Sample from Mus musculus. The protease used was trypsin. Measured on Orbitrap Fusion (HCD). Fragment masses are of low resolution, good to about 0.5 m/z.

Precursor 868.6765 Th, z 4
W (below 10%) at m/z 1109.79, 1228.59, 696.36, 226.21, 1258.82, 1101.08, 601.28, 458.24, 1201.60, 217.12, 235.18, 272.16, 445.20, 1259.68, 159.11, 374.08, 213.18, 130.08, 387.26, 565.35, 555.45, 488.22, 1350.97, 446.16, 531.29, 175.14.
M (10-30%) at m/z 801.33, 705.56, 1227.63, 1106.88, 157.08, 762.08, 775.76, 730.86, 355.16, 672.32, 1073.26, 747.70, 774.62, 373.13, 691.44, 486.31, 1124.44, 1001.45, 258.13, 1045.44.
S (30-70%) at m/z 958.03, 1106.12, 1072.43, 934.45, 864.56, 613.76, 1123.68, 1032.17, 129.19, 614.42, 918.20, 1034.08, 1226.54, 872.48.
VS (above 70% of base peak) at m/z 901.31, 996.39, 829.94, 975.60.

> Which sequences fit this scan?
GVTDLDAVGKDGGSHIDSTVSPHPQEPMLTASPR
Match probability: 0.99

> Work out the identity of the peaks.
129.19: a2
157.08: b2
175.14: y1
258.13: b3
272.16: y2
355.16: b4-H2O
373.13: b4
458.24: a5
486.31: b5
531.29: y5
601.28: b6
613.76: y11 2+
672.32: b7
705.56: b15 2+
730.86: y13 2+
762.08: b16 2+
774.62: y14 2+
801.33: y23 3+
864.56: p-H2O 4+
872.48: y8
901.31: y26 3+
918.20: y17 2+
934.45: y27 3+
958.03: y28 3+
975.60: y18 2+
996.39: y29 3+
1001.45: y9
1032.17: y19 2+
1034.08: y30 3+
1072.43: y31 3+
1106.12: y32 3+
1123.68: b23 2+
1226.54: y11
1227.63: y11 isotope
1258.82: y24 2+
1350.97: y26 2+

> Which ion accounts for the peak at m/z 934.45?
m/z 934.45 is y27 3+: the last 27 residues (VGKDGGSHIDSTVSPHPQEPMLTASPR), charge 3+.

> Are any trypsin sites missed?
1, located after K10.